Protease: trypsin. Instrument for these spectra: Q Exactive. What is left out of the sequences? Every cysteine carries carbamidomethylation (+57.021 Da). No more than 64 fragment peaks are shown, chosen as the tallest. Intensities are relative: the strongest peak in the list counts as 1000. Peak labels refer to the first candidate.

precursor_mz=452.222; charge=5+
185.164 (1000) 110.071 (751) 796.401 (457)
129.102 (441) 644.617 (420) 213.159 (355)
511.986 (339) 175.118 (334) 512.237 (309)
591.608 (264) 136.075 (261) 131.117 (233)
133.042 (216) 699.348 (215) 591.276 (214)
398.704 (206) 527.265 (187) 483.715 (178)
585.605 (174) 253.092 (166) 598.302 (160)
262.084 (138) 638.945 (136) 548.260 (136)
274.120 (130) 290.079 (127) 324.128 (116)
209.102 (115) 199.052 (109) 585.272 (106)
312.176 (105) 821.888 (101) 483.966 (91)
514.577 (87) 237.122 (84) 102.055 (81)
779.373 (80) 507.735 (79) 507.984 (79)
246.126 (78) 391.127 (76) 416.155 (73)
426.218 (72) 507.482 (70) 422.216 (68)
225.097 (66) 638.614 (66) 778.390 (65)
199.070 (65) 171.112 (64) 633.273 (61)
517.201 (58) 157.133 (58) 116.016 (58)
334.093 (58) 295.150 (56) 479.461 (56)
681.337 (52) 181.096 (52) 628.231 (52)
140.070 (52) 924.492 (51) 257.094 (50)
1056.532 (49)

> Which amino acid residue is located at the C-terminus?
Arginine, R.

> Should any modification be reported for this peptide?
The answer is no.

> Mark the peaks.
175.118 [y1]; 312.176 [y2]; 426.218 [y3]; 527.265 [y4]; 598.302 [y5]; 699.348 [y6]; 796.401 [y7]; 398.704 [y7^2]; 924.492 [y8]; 514.577 [y13^3]; 821.888 [y14^2]; 548.260 [y14^3]; 591.276 [y15^3]; 644.617 [y16^3]; 213.159 [b2]; 295.150 [y2-17]; 681.337 [y6-18]; 778.390 [y7-18]; 779.373 [y7-17]; 185.164 [a2]; 209.102 [internal HA]; 225.097 [internal DH-28]; 246.126 [internal LC-28]; 253.092 [internal DH]; 262.084 [internal CE-28]; 274.120 [internal LC]; 290.079 [internal CE]; 324.128 [internal DHA]; 391.127 [internal CET]; 416.155 [internal YDH]; 517.201 [internal TYDH]; 102.055 [imm E]; 110.071 [imm H]; 133.042 [imm C(cam)]; 136.075 [imm Y]; 591.608 [y15^3 M+1]

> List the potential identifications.
LVLCETYDHAMKPTATNHR
Est. probability: 0.99

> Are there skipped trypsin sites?
The peptide contains none.

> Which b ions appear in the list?
b2.

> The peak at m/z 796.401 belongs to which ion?
m/z 796.401 is identified as y7, representing the last 7 residues (PTATNHR), charge 1+.

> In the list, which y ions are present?
y1, y2, y3, y4, y5, y6, y7, y8, y13, y14, y15 and y16.